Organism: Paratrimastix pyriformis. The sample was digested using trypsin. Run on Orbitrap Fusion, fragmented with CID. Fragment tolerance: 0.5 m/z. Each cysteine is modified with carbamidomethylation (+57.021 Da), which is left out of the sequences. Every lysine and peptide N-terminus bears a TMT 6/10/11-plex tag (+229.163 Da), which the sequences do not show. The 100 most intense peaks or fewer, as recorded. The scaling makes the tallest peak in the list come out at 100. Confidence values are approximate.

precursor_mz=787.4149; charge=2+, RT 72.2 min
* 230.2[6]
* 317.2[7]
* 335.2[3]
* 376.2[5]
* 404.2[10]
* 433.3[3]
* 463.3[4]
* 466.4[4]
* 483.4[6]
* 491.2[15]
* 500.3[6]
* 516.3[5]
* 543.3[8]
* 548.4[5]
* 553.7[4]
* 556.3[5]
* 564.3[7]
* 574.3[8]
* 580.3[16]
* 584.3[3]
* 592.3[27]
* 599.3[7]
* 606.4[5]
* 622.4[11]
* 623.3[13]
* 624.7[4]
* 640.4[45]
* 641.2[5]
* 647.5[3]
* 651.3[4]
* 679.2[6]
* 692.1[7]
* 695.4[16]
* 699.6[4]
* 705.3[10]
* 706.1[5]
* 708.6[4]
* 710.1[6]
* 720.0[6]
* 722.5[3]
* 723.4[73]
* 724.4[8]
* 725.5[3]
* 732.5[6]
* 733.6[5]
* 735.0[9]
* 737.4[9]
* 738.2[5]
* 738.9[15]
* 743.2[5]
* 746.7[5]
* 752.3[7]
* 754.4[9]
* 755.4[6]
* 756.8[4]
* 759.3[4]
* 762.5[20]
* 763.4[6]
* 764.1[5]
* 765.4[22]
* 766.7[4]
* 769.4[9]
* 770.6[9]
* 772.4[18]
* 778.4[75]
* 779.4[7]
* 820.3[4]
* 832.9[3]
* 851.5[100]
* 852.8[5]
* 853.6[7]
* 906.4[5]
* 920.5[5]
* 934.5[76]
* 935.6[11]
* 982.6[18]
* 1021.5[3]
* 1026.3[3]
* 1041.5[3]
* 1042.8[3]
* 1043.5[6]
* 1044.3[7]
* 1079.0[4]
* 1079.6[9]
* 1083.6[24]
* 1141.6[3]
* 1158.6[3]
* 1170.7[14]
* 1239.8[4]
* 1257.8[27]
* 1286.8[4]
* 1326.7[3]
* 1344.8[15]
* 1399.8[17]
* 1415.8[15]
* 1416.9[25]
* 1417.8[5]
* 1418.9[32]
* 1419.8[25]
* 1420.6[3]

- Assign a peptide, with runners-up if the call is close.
  SSSTMPNPPSALR
Chance of being right: 99%
Competing matches: -

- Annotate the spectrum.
  317.2  b1
404.2  b2
463.3  a3
491.2  b3
564.3  a4
574.3  b4-H2O
592.3  b4
622.4  y6-H2O
623.3  y6-NH3
640.4  y6
641.2  y6 M+1
695.4  a5
705.3  b5-H2O
723.4  b5
724.4  b5 M+1
737.4  y7-NH3
754.4  y7
778.4  parent-H2O²⁺
851.5  y8
934.5  b7
935.6  b7 M+1
982.6  y9
1083.6  y10
1170.7  y11
1257.8  y12
1286.8  b11
1399.8  b12

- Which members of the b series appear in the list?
  b1, b2, b3, b4, b5, b7, b11 and b12.

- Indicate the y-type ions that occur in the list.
  y6, y7, y8, y9, y10, y11 and y12.

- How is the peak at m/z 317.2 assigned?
  At m/z 317.2 the ion is b1, which denotes the first residue (S), charge 1+.